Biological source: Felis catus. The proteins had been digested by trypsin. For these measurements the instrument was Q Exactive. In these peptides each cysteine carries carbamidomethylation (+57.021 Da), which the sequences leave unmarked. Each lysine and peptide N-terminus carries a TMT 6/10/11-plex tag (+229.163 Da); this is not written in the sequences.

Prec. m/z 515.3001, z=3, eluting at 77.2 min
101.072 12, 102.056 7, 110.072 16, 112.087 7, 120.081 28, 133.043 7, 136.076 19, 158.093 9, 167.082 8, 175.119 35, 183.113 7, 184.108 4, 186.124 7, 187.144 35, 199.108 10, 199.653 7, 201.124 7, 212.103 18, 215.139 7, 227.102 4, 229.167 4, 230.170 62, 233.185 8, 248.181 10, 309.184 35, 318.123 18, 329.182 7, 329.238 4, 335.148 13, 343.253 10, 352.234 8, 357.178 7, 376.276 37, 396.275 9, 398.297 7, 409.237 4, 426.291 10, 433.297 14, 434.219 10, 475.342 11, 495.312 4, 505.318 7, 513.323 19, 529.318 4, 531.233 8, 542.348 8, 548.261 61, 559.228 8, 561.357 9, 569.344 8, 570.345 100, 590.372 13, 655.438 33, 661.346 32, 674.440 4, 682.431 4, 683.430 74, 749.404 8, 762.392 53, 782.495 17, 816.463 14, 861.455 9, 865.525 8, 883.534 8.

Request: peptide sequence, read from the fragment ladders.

The precursor's neutral mass is 1542.878 Da, given m/z 515.3001 and charge 3+.

The y series is read from the C-terminus and starts from water plus a proton (19.018):
y1 175.119: +156.101 = R
y2 335.148: +160.029 = C(+57.02)
y3 434.219: +99.071 = V
y4 548.261: +114.042 = N
y5 661.346: +113.085 = L/I
y6 762.392: +101.046 = T
y7 861.455: +99.063 = V
Going from the last y ion to the whole peptide (MH+): 682.43 = a stretch that the mass alone does not identify

The b ions, taken from the N-terminus, build up from a proton (1.007):
b2 426.291: +425.284 = a gap, perhaps P + V, after taking off the terminal +229.16
b3 513.323: +87.032 = S
b4 570.345: +57.022 = G
b5 683.430: +113.085 = L/I
b6 782.495: +99.065 = V
b7 883.534: +101.039 = T

The steps fix [425.284 Da]SGLVTLNVCR, where a mass stands for residues that they leave open. L stands for leucine or isoleucine, which have the same mass.

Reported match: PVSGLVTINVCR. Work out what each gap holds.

- [+229.1629]-PV: calculated 425.284, observed 425.284
Whole peptide: calculated 1542.875 Da, measured 1542.878.

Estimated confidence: firm
Matched peaks: 112.087 is R-NH3 immonium, 133.043 is C(cam) immonium, 158.093 is y1-NH3, 175.119 is y1, 183.113 is VT-H2O internal, 187.144 is TI-CO internal, 201.124 is VT internal, 215.139 is TI internal, 230.170 is tag ion, 318.123 is y2-NH3, 329.182 is TIN internal, 335.148 is y2, 398.297 is a2, 426.291 is b2, 434.219 is y3, 495.312 is b3-H2O, 513.323 is b3, 531.233 is y4-NH3, 542.348 is a4, 548.261 is y4, 570.345 is b4, 655.438 is a5, 661.346 is y5, 683.430 is b5, 762.392 is y6, 782.495 is b6, 861.455 is y7, 865.525 is b7-H2O, 883.534 is b7